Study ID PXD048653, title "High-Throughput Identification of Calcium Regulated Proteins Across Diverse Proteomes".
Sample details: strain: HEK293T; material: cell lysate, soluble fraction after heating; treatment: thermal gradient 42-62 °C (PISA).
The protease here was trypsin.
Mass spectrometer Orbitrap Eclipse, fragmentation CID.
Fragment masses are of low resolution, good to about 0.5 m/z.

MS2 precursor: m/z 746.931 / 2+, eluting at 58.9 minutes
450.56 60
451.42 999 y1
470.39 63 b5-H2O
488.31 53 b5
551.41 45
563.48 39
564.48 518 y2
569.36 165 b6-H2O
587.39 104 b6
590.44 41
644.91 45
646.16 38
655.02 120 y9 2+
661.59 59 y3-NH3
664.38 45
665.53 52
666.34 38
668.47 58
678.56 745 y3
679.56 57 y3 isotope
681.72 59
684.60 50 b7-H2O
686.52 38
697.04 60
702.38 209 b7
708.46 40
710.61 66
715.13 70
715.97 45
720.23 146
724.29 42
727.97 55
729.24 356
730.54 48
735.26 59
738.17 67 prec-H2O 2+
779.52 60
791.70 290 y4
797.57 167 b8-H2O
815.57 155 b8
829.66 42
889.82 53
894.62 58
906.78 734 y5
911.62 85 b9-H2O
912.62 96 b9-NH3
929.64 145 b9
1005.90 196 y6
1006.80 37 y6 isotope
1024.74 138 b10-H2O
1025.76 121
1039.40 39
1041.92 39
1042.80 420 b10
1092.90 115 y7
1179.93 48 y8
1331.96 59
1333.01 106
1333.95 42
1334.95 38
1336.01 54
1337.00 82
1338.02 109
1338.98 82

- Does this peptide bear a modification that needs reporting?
  Affirmative: a TMTpro tag on K11.

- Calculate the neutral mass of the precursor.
  That works out to 1491.847 Da: (m/z − 1.00728) × 2.

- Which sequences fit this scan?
  1. LAESSVDLNLK[+304.2071] | 99%

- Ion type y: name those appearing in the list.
  y1, y2, y3, y4, y5, y6, y7, y8 and y9.

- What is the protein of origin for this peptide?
  Ubiquitin-like modifier-activating enzyme ATG7 (ATG7, O95352), residues 328 to 338.

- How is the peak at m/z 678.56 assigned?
  The ion at m/z 678.56 is y3, corresponding to the last 3 residues (NLK), charge 1+.